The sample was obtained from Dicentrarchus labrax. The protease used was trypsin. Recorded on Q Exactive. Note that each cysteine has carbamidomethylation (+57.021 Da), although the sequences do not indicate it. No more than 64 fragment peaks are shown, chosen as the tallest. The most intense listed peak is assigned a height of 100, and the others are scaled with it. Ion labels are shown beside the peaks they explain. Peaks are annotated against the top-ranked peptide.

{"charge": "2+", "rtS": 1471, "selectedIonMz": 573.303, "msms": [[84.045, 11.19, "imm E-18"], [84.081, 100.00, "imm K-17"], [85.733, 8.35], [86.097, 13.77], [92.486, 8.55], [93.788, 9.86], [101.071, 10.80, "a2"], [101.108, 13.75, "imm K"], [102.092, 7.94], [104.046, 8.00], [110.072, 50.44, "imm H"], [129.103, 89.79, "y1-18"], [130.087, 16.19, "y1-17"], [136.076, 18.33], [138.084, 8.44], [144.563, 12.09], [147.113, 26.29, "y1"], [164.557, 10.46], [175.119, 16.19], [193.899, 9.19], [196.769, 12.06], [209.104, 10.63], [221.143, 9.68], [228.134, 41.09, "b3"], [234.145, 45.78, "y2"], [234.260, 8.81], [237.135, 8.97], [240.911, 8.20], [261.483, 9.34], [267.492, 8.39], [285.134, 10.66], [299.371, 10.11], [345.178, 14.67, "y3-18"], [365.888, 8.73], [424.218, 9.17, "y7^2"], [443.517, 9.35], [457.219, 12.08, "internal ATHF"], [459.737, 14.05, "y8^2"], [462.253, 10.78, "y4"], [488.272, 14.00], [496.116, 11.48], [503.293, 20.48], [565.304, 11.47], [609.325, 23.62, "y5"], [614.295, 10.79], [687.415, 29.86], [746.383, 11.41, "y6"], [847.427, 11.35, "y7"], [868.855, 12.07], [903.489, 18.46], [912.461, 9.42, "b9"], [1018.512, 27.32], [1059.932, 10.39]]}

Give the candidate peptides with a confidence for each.
* AGVATHFVESK (prob. 99%)